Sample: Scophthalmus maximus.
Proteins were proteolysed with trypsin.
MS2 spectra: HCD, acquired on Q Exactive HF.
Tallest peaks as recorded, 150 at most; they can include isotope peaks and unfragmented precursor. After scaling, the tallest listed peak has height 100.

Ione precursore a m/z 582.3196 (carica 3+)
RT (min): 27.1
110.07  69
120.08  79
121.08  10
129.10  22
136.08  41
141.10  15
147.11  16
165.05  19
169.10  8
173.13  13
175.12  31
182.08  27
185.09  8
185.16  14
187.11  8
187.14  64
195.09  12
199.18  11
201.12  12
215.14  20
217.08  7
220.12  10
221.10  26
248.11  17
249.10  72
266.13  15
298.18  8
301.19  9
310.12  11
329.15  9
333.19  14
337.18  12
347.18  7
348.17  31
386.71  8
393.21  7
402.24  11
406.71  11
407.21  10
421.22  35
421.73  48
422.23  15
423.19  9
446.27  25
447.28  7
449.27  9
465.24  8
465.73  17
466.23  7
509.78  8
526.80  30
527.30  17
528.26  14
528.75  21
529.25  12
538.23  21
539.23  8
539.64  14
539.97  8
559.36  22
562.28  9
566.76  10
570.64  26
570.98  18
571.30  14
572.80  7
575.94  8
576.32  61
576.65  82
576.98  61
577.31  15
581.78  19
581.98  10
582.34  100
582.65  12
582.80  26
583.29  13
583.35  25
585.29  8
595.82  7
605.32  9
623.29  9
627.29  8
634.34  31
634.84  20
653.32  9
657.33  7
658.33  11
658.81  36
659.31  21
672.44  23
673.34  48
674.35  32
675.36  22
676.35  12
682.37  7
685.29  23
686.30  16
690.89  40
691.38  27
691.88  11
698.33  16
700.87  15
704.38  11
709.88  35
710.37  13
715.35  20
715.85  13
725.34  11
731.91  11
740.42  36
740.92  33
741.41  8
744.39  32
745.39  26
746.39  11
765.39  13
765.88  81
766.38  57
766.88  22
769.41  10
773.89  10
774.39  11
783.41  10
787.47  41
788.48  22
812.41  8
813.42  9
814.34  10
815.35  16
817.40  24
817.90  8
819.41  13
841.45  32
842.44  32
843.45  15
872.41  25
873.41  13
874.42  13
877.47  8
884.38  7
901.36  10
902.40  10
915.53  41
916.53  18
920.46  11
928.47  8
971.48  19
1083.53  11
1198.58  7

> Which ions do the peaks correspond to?
576.65 p-NH3+++; 249.10 b2-NH3; 110.07 imm. H; 576.98 p-NH3+++ isotope; 576.32 p-H2O+++; 915.53 y8; 787.47 y7; 690.89 y12++; 740.42 y13++; 740.92 y13++ isotope; 634.34 y11++; 348.17 b3-NH3; 175.12 y1; 526.80 y9++; 446.27 y4; 672.44 y6; 788.48 y7 isotope; 559.36 y5; 528.75 b9-NH3++; 634.84 y11++ isotope; 916.53 y8 isotope; 248.11 b2-H2O; 527.30 y9++ isotope; 266.13 b2; 528.26 b9-H2O++; 676.35 b6-NH3; 529.25 b9-NH3++ isotope; 731.91 y13-NH3++; 406.71 b7-H2O++; 407.21 b7-NH3++; 449.27 y8-H2O++; 812.41 b7-H2O; 585.29 b10-NH3++; 347.18 b6++; 682.37 y12-NH3++; 447.28 y4 isotope

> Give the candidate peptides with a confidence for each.
QHVLSQHQDLLSAIR (99%)

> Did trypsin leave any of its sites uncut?
No missed cleavages.

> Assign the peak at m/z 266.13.
m/z 266.13, ion b2, the first 2 residues (QH), charge 1+.

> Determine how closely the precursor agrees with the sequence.
Against the calculated m/z of 582.3199, the error is -0.6 ppm.

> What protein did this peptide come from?
ATP synthase subunit alpha (F2P81_016184, A0A6A4SGJ5), residues 560 to 574; the same sequence is also encoded elsewhere (other genes: 4).